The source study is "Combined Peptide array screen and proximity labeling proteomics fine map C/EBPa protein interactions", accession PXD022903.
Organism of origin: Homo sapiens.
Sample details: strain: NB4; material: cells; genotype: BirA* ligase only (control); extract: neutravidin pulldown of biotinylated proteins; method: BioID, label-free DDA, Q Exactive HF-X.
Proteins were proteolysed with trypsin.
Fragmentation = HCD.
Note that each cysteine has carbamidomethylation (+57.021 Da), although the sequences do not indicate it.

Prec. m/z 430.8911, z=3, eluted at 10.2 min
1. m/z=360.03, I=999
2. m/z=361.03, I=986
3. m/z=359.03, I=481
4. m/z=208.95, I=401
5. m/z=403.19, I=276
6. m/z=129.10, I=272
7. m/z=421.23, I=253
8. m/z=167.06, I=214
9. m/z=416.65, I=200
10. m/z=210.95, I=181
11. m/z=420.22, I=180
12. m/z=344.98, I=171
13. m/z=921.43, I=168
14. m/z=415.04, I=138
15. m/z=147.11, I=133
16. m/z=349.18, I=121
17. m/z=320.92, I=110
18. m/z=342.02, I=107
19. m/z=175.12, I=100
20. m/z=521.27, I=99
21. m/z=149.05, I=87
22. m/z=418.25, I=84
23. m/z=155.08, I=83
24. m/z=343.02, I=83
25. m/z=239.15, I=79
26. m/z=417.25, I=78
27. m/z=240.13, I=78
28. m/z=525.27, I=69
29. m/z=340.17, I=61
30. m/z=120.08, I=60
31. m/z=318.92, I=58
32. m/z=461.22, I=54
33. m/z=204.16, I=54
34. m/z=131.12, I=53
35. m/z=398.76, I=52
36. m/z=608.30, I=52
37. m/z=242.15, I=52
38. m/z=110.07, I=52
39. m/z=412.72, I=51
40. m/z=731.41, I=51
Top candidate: LQKPTDSTASSR
Probability: 0.90
Close rivals: none in contention
Modified residues: none | Explained intensity: 13% | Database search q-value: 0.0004 | Source protein: Zinc finger CCCH domain-containing protein 4 (ZC3H4, Q9UPT8) | Position in protein: 1082-1093 | Neutral mass: 1289.651 Da | Residues whose order the peaks leave open: L1-Q2, P4-D6
Peak identities:
175.12 y1
242.15 b2
349.18 y3
420.22 y4
461.22 y9++
521.27 y5
525.27 y10++
608.30 y6
921.43 y9